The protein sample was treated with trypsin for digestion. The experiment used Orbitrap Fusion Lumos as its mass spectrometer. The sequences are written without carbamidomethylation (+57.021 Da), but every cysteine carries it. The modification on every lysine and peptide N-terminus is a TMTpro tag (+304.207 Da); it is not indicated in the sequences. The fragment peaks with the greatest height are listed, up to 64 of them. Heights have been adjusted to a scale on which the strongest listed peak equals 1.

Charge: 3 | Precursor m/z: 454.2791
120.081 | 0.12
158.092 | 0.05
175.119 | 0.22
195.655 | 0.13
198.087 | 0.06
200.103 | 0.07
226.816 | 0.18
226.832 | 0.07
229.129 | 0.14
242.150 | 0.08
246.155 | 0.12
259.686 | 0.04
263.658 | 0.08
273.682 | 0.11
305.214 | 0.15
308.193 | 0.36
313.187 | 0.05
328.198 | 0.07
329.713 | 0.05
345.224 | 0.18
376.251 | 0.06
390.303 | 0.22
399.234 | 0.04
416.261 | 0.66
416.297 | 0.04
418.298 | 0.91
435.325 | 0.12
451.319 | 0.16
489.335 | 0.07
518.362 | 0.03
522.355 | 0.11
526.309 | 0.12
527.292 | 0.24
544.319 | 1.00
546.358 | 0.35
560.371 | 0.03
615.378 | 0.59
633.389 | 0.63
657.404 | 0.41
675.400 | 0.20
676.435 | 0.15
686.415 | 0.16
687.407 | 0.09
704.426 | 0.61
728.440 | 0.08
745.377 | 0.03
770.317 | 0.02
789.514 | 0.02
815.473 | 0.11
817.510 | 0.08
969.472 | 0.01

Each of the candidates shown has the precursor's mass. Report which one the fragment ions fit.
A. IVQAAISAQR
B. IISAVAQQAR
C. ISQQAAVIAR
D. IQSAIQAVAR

Candidate D, IQSAIQAVAR. In terms of matched b and y ions, the counts are 2 for A, 3 for B, 5 for C and 13 for D.

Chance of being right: 0.99
Peak annotations: y1 at 175.12; y2 at 246.16; y3 at 345.22; y4 at 416.26; y5 at 544.32; y6 at 657.40; y7 at 728.44; y8 at 815.47; b1 at 418.30; b2 at 546.36; b3 at 633.39; b4 at 704.43; b5 at 817.51; y1-NH3 at 158.09; y2-NH3 at 229.13; y3-NH3 at 328.20; y4-NH3 at 399.23; y5-NH3 at 527.29; b3-H2O at 615.38; b4-H2O at 686.42; a1 at 390.30; a2 at 518.36; a4 at 676.44; a5 at 789.51; QA internal at 200.10; IQ internal at 242.15; AIQ internal at 313.19; whole tag at 305.21